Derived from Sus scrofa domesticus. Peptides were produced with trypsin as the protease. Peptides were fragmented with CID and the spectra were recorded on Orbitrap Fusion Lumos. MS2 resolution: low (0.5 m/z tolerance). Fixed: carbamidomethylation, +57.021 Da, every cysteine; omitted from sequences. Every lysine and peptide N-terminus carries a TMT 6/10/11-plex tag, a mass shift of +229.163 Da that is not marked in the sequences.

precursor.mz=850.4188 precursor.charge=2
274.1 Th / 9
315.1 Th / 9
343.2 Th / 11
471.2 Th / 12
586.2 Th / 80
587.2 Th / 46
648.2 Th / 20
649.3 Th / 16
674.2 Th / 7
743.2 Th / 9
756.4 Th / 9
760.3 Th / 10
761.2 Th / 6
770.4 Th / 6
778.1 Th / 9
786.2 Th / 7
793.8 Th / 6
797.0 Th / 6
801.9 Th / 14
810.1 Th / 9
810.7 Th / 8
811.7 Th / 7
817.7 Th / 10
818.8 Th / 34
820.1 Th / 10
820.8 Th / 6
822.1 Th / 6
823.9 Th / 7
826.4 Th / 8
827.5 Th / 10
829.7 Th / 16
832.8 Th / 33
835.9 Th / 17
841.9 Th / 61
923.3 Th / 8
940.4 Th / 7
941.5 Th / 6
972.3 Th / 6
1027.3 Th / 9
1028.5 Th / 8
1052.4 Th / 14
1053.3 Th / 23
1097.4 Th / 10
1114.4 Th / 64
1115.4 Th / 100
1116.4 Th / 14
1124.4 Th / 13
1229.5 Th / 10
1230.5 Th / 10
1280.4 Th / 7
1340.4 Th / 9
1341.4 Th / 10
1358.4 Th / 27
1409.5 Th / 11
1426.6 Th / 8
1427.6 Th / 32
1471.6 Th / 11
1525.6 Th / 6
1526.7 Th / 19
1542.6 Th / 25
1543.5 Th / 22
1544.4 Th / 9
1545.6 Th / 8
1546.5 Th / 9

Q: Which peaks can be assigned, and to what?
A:
  274.1 y2 +VR
  648.2 y6
  940.4 y8 +YE
  1027.3 y9 +S
  1114.4 y10 +S
  1229.5 y11 +D
  343.2 b1 +I
  471.2 b2 +Q
  586.2 b3 +D
  760.3 b5 +SS
  1052.4 b7 +YE
  1426.6 b11
  1525.6 b12 +V
  1097.4 y10-17
  1340.4 y12-17
  743.2 b5-17
  1280.4 b10-17
  1409.5 b11-17
  315.1 a1
  923.3 b6 or y8-17
  1028.5 y9 M+1
  1230.5 y11 M+1

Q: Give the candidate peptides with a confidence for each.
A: IQDSSYEASSEVR
Confidence: high